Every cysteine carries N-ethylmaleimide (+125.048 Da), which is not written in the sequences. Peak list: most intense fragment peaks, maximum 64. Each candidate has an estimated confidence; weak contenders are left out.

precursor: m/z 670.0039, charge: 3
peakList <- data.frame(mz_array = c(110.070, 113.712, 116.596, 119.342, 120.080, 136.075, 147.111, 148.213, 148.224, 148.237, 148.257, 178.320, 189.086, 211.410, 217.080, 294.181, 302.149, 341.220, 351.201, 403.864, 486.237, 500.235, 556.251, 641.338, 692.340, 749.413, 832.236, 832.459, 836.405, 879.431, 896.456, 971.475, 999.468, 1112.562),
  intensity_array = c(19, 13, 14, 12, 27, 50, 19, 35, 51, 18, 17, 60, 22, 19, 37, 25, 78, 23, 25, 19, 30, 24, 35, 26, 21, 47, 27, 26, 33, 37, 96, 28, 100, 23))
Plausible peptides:
- FQRPYGSYIM(ox)ENVLFK (strong)
Modified residues: oxidation on M10
Calculated monoisotopic mass: 2006.9924 Da
Mass error: -1.3 ppm
Explained intensity: 49%
Bonds covered: 7 of 15
Order not shown by the fragments: F1-Y5, G6-S7, E11-L14
Peak labels: immonium F = 120.080 | immonium Y = 136.075 | y1 = 147.111 | y2 = 294.181 | b8^2 = 500.235 | b5 = 692.340 | y6 = 749.413 | y7-CH4SO = 832.459 | b7 = 836.405 | y7-NH3 = 879.431 | y7 = 896.456 | a8 = 971.475 | b8 = 999.468 | b9 = 1112.562

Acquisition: The study's record names Yarrowia lipolytica and Rhodotorula toruloides. Conditions of this sample: strain: IFO0880; material: cells; method: label-free data-dependent acquisition, Orbitrap Fusion Lumos. The protease here was trypsin. MS2 fragmentation method: HCD.